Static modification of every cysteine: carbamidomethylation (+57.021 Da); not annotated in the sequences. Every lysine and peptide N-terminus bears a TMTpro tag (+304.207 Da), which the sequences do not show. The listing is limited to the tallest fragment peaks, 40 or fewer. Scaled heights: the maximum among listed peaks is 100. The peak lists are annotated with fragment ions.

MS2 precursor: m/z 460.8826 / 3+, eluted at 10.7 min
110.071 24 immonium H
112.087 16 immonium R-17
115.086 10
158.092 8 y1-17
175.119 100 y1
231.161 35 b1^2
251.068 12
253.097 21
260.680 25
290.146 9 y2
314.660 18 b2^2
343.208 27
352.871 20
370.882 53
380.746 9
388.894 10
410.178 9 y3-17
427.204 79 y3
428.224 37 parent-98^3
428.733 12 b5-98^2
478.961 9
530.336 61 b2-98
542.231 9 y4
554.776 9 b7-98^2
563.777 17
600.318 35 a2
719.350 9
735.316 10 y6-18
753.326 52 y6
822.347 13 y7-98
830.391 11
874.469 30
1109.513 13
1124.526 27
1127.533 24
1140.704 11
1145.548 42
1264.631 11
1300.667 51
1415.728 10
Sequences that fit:
  RS(+79.97)PNDHDR (99%)
Bond coverage: 6 of 7
Protein: Mitogen-activated protein kinase kinase kinase 20 (Map3k20, Q9ESL4)
Residues: 732-739

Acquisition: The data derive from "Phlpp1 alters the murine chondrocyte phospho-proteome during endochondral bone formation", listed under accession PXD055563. Organism(s): Mus musculus. Recorded for this sample: material: chondrocytes; extract: phosphopeptide enriched (Fe-NTA); fraction: 03. The protease here was trypsin. MS/MS acquired on Orbitrap Fusion Lumos.